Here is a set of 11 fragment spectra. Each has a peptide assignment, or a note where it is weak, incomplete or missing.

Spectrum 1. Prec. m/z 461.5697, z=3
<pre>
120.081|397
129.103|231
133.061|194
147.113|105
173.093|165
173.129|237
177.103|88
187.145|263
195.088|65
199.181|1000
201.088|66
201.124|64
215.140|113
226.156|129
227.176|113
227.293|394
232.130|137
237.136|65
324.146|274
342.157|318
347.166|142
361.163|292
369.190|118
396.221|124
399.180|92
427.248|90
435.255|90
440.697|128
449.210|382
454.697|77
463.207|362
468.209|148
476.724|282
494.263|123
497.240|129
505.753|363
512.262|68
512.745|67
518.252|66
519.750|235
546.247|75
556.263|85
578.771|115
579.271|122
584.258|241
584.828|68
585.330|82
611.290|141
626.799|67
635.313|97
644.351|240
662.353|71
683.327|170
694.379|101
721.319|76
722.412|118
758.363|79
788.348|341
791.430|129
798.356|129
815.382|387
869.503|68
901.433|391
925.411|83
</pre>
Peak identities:
133.061,y1
232.130,y2
369.190,y3
611.290,y6
758.363,y7
815.382,y8
476.724,y9(2+)
578.771,y11(2+)
635.313,y12(2+)
227.176,b2
798.356,y8-NH3
468.209,y9-NH3(2+)
626.799,y12-NH3(2+)
199.181,a2
342.157,int GFH
399.180,int GFHG
120.081,immonium F
579.271,y11(2+) M+1
Assignment: IIGFHGFAGNHVN [confident, 99%]

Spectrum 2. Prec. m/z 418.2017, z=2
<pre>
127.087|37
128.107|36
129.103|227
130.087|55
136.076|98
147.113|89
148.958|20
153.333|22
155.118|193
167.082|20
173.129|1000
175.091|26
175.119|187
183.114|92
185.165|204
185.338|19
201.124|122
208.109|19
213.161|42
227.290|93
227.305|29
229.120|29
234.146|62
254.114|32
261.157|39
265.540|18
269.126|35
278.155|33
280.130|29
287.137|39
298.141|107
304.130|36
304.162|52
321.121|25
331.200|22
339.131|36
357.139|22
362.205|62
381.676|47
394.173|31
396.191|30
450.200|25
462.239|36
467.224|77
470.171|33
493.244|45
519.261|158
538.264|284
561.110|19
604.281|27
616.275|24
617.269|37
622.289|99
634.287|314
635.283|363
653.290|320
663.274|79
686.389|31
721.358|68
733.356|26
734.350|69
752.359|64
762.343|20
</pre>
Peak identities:
175.119,y1
304.162,y2
467.224,y3
538.264,y4
635.283,y5
734.350,y6
201.124,b2
298.141,b3
287.137,y2-NH3
450.200,y3-NH3
617.269,y5-H2O
183.114,b2-H2O
280.130,b3-H2O
173.129,a2
136.076,immonium Y
Assignment: TVD(-h2o)AYER [probable, 85%]

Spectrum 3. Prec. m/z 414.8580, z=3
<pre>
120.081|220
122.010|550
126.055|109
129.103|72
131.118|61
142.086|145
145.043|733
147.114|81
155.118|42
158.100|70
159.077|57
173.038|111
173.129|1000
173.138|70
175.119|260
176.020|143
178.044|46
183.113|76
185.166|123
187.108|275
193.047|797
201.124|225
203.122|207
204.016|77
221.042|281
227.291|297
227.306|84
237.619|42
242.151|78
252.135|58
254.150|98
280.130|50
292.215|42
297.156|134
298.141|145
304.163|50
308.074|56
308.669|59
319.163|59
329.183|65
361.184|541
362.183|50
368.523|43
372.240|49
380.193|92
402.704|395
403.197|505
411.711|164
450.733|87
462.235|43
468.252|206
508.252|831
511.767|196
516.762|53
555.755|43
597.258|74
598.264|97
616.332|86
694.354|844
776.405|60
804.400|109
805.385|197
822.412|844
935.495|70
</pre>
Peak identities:
175.119,y1
304.163,y2
361.184,y3
508.252,y4
694.354,y5
822.412,y6
411.711,y6(2+)
935.495,y7
468.252,y7(2+)
511.767,y8(2+)
221.042,b2
308.074,b3
804.400,y6-H2O
805.385,y6-NH3
402.704,y6-H2O(2+)
403.197,y6-NH3(2+)
122.010,a1
193.047,a2
159.077,int AS
173.129,int SI-CO
183.113,int SI-H2O
201.124,int SI
242.151,int IQ
329.183,int SIQ
462.235,int QK(cm)F
120.081,immonium F
Assignment: C(mmts)ASIQK(cm)FGER [unlikely, 35%]; C(mmts)ASLQK(cm)FGER [unlikely, 35%]

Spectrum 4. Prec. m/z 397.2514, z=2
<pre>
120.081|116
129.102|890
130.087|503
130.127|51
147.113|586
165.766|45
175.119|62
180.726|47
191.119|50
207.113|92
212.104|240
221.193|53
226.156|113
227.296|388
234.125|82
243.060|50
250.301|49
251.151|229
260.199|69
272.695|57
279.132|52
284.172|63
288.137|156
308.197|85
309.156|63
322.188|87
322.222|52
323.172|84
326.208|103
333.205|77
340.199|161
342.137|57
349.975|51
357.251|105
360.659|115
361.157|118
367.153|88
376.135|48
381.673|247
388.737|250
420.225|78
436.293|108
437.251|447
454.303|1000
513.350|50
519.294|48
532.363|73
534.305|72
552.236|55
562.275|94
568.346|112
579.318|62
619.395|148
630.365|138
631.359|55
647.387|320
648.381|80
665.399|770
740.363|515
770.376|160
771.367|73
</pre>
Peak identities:
147.113,y1
260.199,y2
357.251,y3
454.303,y4
212.104,b2
340.199,b3
437.251,b4
534.305,b5
647.387,b6
129.102,y1-H2O
130.087,y1-NH3
436.293,y4-H2O
322.188,b3-H2O
323.172,b3-NH3
420.225,b4-NH3
630.365,b6-NH3
619.395,a6
388.737,precursor-NH3(2+)
226.156,int KP
308.197,int PPL
Assignment: T(-h2o)QKPPLK [probable, 90%]

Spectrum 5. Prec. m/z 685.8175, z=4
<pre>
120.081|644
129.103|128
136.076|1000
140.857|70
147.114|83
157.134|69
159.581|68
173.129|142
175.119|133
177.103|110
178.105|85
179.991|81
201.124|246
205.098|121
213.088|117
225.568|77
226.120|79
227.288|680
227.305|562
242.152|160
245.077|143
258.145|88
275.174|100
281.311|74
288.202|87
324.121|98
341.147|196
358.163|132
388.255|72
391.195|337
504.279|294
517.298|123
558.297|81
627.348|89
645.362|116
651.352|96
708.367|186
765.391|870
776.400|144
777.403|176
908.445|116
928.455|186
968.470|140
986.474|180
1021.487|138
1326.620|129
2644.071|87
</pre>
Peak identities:
175.119,y1
391.195,y3
504.279,y4
651.352,y5
708.367,y6
765.391,y7
928.455,y8
201.124,b2
986.474,b8
1326.620,b11
968.470,b8-H2O
173.129,a2
177.103,int GF-CO
205.098,int GF
226.120,int PQ
245.077,int ED
341.147,int PQD
358.163,int DLE
120.081,immonium F
136.076,immonium Y
Assignment: VTVFHWDTPQDLEDEYGGFLSER [probable, 90%]

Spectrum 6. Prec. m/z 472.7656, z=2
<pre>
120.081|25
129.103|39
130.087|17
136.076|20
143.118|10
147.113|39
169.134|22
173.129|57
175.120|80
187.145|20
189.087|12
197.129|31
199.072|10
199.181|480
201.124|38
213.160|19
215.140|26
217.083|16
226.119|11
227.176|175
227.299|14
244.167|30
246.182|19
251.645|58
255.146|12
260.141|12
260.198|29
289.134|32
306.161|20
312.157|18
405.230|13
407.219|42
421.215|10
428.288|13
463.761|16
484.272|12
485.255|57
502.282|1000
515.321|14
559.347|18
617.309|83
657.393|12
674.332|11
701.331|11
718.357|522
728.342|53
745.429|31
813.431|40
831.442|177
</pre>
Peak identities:
175.120,y1
306.161,y2
405.230,y3
502.282,y4
251.645,y4(2+)
617.309,y5
718.357,y6
831.442,y7
227.176,b2
289.134,y2-NH3
484.272,y4-H2O
485.255,y4-NH3
701.331,y6-NH3
813.431,y7-H2O
407.219,y7-H2O(2+)
199.181,a2
463.761,precursor-H2O(2+)
169.134,int PV-CO
187.145,int LT-CO
189.087,int TD-CO
197.129,int PV
199.072,int TD-H2O
215.140,int LT
217.083,int TD
312.157,int DPV
Assignment: ILTDPVMR [confident, 99%]

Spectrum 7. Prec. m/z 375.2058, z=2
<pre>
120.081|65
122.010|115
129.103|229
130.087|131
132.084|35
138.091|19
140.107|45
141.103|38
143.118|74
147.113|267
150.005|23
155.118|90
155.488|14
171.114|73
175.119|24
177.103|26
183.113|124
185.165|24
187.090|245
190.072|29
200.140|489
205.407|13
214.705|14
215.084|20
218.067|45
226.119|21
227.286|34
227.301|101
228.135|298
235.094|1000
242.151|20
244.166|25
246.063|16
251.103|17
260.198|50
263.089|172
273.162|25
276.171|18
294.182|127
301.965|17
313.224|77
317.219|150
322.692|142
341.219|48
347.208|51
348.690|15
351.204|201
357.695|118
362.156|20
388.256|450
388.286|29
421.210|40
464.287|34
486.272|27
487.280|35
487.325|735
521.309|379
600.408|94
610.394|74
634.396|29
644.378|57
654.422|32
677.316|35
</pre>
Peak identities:
147.113,y1
260.198,y2
317.219,y3
388.256,y4
487.325,y5
244.166,y5(2+)
600.408,y6
263.089,b2
362.156,b3
129.103,y1-H2O
130.087,y1-NH3
122.010,a1
235.094,a2
143.118,int VA-CO
171.114,int VA
228.135,int VAG
242.151,int AGL
341.219,int LVAG
Assignment: C(mmts)LVAGLK [confident, 99%]

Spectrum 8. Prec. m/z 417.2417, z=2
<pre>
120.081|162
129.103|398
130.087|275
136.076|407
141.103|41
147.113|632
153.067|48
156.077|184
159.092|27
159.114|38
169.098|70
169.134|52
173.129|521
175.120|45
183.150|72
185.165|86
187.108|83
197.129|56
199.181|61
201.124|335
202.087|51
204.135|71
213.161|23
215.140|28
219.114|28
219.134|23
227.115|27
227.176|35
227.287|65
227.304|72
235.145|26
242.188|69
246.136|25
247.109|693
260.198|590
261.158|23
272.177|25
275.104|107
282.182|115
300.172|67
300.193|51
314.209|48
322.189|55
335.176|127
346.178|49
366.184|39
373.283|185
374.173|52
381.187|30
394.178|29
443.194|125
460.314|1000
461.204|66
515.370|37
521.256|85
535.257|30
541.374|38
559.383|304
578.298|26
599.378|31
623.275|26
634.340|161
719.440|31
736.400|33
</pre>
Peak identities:
147.113,y1
260.198,y2
373.283,y3
460.314,y4
559.383,y5
275.104,b2
374.173,b3
461.204,b4
129.103,y1-H2O
130.087,y1-NH3
242.188,y2-H2O
541.374,y5-H2O
443.194,b4-H2O
247.109,a2
346.178,a3
159.114,int VS-CO
169.098,int VS-H2O
173.129,int SL-CO
187.108,int VS
199.181,int LL-CO
201.124,int SL
227.176,int LL
282.182,int VSL-H2O
300.193,int VSL
314.209,int SLL
136.076,immonium Y
Assignment: (pyro)-EYVSLLK [likely, 75%]

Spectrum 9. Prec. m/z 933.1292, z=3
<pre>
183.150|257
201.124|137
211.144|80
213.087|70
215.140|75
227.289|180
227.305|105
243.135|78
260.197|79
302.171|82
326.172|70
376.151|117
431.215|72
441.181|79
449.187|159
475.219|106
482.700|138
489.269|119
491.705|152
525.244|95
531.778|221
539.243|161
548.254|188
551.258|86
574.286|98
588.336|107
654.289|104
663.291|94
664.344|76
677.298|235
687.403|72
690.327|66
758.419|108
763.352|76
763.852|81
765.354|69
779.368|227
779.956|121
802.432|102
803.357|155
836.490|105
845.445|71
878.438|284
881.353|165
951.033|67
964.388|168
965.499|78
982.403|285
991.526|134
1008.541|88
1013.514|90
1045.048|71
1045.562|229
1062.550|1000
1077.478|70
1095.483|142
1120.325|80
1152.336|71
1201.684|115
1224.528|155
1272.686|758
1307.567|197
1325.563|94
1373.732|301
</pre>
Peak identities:
765.354,y7
878.438,y8
1062.550,y10
531.778,y10(2+)
588.336,y11(2+)
1272.686,y12
763.352,b15(2+)
201.124,y2-NH3
243.135,y5-H2O(2+)
431.215,y8-NH3(2+)
1045.562,y10-NH3
213.087,b2-H2O
803.357,b16-NH3(2+)
763.852,b15(2+) M+1
Assignment: TEEIPTSNPGAFGSHPLLALC(mmts)LDGLAK [possible, 40%]

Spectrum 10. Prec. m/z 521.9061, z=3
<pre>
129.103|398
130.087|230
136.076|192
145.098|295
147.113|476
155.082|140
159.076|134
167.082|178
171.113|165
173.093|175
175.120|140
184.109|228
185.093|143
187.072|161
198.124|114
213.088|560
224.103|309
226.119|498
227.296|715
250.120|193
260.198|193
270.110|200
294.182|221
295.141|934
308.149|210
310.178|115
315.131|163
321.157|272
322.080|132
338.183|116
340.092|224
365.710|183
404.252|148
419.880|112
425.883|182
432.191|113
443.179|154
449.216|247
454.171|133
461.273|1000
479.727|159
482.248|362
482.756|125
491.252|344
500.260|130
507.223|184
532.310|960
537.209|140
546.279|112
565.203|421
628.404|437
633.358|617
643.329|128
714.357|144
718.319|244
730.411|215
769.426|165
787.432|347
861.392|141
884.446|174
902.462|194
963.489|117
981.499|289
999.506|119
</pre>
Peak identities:
147.113,y1
260.198,y2
404.252,y4
461.273,y5
532.310,y6
633.358,y7
730.411,y8
365.710,y8(2+)
787.432,y9
902.462,y10
999.506,y11
500.260,y11(2+)
173.093,b2
340.092,b3
565.203,b5
129.103,y1-H2O
130.087,y1-NH3
769.426,y9-H2O
884.446,y10-H2O
981.499,y11-H2O
491.252,y11-H2O(2+)
155.082,b2-H2O
322.080,b3-H2O
145.098,a2
537.209,a5
185.093,int PD-CO
198.124,int PQ-CO
213.088,int PD
226.119,int PQ
270.110,int PDG
Assignment: ATS(ph)PQPDGPTAGGSLK [probable, 95%]

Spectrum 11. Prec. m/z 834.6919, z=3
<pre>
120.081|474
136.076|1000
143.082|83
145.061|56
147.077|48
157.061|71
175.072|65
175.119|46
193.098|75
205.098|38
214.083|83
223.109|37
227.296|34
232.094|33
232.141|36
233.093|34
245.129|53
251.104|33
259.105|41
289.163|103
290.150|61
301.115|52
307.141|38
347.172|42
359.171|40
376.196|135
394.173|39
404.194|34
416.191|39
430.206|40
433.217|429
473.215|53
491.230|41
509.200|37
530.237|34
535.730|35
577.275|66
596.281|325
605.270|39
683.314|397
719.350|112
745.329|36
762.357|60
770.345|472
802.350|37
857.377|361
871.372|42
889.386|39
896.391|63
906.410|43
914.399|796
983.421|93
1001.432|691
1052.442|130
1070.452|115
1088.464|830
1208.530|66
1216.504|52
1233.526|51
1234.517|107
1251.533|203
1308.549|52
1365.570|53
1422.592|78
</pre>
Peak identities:
175.119,y1
232.141,y2
289.163,y3
376.196,y4
433.217,y5
596.281,y6
683.314,y7
770.345,y8
857.377,y9
914.399,y10
1001.432,y11
1088.464,y12
1308.549,y14
1365.570,y15
1422.592,y16
143.082,b2
290.150,b3
347.172,b4
404.194,b5
491.230,b6
605.270,b8
762.357,b9
906.410,b11
1251.533,b16
359.171,y4-NH3
416.191,y5-NH3
896.391,y10-H2O
983.421,y11-H2O
1070.452,y12-H2O
535.730,y12-H2O(2+)
473.215,b6-H2O
530.237,b7-H2O
745.329,b9-NH3
802.350,b10-NH3
889.386,b11-NH3
1233.526,b16-H2O
1234.517,b16-NH3
577.275,a8
145.061,int GS
147.077,int SS-CO
157.061,int SS-H2O
175.072,int SS
205.098,int FG
214.083,int GSS-H2O
223.109,int YS-CO
232.094,int GSS
233.093,int YS-H2O
251.104,int YS
259.105,int GGSG
120.081,immonium F
136.076,immonium Y
Assignment: AAFGGSGGR(cit)GSSSGGGYSSGSSSYGSGGR [probable, 90%]

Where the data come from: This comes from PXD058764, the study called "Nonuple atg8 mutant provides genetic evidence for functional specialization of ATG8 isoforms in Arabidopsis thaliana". Species: Arabidopsis thaliana. Recorded for this sample: strain: Col-0; material: seedlings, 7-day-old; extract: streptavidin pull-down of biotinylated proteins, on-bead trypsin digest. Protease: trypsin. Fragmentation: HCD; instrument: Orbitrap Exploris 480.